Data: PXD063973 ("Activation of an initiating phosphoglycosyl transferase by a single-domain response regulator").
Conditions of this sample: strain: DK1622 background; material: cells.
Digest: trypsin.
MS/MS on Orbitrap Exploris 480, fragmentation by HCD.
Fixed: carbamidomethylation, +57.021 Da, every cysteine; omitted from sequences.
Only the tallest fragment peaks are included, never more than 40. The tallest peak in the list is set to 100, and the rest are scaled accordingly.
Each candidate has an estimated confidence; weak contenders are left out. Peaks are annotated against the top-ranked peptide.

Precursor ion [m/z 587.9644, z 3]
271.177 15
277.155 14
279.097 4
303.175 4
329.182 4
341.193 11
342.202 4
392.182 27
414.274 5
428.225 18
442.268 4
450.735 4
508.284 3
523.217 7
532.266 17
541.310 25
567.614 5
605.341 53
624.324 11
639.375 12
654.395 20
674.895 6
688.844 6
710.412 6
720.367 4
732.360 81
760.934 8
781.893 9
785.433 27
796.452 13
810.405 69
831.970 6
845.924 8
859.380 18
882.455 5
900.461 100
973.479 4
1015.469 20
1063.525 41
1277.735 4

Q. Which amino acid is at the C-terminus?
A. Arginine, symbol R.

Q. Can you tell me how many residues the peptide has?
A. Number of residues: 16.

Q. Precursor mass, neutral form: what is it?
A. 1760.871 Da, the result of (m/z minus 1.00728) times 3.

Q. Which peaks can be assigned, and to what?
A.
508.28 → y4
605.34 → y5
303.18 → y5 2+
720.37 → y6
624.32 → y10 2+
688.84 → y11 2+
732.36 → y12 2+
781.89 → y13 2+
810.41 → y14 2+
845.92 → y15 2+
392.18 → b8-NH3 2+

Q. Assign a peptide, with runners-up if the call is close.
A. {"AAGVSEERLEDPSFVR": 0.99}
Further peaks fit a co-eluting peptide: IYDMILSHGK [z=2] - b2 277.16, y3 341.19, y4 428.23, y5 541.31, y6 654.40, y7 785.43, y8 900.46, b8 973.48, y9 1063.53